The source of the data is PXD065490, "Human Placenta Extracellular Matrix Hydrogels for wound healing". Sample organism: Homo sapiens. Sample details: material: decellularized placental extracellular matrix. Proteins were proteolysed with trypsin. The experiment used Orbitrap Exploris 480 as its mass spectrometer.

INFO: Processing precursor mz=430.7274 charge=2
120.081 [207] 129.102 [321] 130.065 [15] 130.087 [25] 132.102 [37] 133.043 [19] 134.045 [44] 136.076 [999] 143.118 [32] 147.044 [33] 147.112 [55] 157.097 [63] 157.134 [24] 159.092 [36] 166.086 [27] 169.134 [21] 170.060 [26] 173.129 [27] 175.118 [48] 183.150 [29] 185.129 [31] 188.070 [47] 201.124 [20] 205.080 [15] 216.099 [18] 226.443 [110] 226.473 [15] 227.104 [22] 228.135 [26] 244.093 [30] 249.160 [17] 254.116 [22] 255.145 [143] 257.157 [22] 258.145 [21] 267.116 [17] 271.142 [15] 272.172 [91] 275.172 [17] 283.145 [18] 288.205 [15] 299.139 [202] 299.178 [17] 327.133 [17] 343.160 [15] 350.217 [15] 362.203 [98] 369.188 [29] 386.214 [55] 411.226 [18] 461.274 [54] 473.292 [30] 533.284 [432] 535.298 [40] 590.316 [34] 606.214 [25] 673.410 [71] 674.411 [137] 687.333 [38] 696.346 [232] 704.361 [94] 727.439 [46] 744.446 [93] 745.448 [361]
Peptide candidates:
#1 [Carbamyl]-LNEVSQK - 75%
#2 none of these - 25%
Precursor neutral mass: 859.440 Da
Ion assignments: a1 (129.102), y3 (362.203), y6 (704.361), b1 (157.097), y1 (147.112), y4 (461.274), y6-NH3 (687.333), y5 (590.316), y1-NH3 (130.087), b2-NH3 (254.116), y2-NH3 (258.145), y2 (275.172), b2 (271.142)